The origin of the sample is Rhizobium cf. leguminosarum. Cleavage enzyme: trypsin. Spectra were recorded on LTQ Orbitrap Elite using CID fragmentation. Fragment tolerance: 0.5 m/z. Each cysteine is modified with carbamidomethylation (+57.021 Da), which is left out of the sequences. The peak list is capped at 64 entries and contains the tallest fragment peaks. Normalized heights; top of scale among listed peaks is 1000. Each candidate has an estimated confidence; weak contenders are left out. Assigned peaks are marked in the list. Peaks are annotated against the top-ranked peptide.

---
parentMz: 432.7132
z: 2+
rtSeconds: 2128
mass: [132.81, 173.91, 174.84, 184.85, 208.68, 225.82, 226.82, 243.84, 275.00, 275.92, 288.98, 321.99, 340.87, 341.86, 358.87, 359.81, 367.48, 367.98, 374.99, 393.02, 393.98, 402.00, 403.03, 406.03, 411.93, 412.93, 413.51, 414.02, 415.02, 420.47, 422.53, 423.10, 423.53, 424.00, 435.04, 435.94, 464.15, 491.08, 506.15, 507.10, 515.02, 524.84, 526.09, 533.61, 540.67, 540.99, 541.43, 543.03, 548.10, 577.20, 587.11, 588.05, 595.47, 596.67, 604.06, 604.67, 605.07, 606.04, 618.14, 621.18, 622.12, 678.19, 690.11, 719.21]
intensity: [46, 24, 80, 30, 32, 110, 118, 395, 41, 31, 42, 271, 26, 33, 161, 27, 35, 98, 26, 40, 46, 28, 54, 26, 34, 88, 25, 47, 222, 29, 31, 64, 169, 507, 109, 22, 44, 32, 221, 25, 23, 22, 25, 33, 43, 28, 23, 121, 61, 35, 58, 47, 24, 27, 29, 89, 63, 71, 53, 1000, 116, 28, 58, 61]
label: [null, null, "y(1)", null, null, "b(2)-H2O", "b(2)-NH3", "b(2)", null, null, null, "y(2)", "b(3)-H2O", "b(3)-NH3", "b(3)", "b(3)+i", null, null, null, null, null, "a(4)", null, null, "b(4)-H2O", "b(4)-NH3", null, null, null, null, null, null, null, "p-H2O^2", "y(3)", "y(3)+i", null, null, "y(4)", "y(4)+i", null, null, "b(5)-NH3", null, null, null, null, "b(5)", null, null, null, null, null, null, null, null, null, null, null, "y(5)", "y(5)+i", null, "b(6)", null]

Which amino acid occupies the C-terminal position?
The residue is arginine (R).

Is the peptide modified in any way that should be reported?
None to report.

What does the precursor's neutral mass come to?
The neutral mass is 863.412 Da, from (m/z − 1.00728) × 2.

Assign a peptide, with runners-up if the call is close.
DQDAIFR
Est. probability: 98%
Alternative assignments: none found

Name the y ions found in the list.
y1, y2, y3, y4 and y5.